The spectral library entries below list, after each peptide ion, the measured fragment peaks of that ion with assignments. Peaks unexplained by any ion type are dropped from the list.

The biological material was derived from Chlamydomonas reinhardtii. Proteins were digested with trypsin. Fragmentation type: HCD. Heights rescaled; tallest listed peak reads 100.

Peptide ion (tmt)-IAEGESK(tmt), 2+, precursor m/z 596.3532
230.169	100	tag ion
315.258	30	a1
343.253	34	b1
376.274	12	y1
386.296	4	a2
414.290	22	b2
463.306	26	y2
515.338	5	a3
543.332	21	b3
587.346	6	precursor-H2O++
592.348	6	y3
600.353	6	b4
649.369	30	y4
701.400	8	a5
729.395	18	b5
760.402	5	y5-H2O
778.412	19	y5
788.433	1	a6
816.428	6	b6
831.437	3	y6-H2O
849.448	54	y6
Match probability: 99%

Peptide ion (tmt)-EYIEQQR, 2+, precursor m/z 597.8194
112.087	13	imm. R-NH3
136.075	29	imm. Y
158.092	27	y1-NH3
175.119	82	y1
230.170	59	tag ion
240.097	23	int EQ-H2O
249.159	9	int YI-CO
257.124	5	int QQ
258.108	7	int EQ
277.154	5	int YI
286.150	19	y2-NH3
303.177	10	y2
331.217	28	a1
359.212	55	b1
406.196	5	int YIE
413.224	5	y3-H2O
414.208	11	y3-NH3
431.235	44	y3
494.280	19	a2
522.275	100	b2
543.252	5	y4-NH3
560.278	12	y4
589.305	4	precursor-NH3++
607.363	22	a3
635.359	83	b3
673.361	14	y5
736.407	14	a4
764.401	88	b4
819.397	4	y6-NH3
836.424	53	y6
864.464	9	a5
892.459	30	b5
Match probability: 99%